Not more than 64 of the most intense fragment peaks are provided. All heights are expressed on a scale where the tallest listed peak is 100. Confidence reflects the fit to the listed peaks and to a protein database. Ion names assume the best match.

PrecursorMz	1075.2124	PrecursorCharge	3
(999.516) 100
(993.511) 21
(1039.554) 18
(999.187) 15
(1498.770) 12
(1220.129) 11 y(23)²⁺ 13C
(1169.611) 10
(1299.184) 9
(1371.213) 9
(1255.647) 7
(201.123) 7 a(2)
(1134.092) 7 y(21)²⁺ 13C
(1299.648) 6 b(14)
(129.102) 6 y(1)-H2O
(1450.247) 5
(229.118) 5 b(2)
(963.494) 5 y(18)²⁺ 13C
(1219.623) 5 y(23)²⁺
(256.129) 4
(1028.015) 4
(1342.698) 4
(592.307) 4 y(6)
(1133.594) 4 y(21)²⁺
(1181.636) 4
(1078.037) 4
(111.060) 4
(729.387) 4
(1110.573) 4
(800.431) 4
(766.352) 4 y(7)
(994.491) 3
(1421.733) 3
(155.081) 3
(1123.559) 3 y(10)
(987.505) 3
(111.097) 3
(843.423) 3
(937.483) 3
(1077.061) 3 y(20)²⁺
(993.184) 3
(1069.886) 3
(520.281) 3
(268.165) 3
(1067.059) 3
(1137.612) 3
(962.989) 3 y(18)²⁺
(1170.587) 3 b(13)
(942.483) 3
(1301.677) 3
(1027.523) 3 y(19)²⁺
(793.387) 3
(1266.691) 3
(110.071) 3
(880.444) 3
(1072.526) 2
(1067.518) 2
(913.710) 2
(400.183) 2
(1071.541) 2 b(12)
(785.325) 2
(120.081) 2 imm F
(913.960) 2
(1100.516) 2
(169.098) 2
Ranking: {"VEPGTGSSATAIVESGTIRVGMPFIC[+71.0371]GPYAGK": 0.40, "other": 0.60}
Precursor neutral mass: 3222.615 Da

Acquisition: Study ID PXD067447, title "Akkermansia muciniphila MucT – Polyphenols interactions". The sample is from Akkermansia muciniphila ATCC BAA-835. Protease for the digest: trypsin. Setup: Orbitrap Exploris 480, HCD.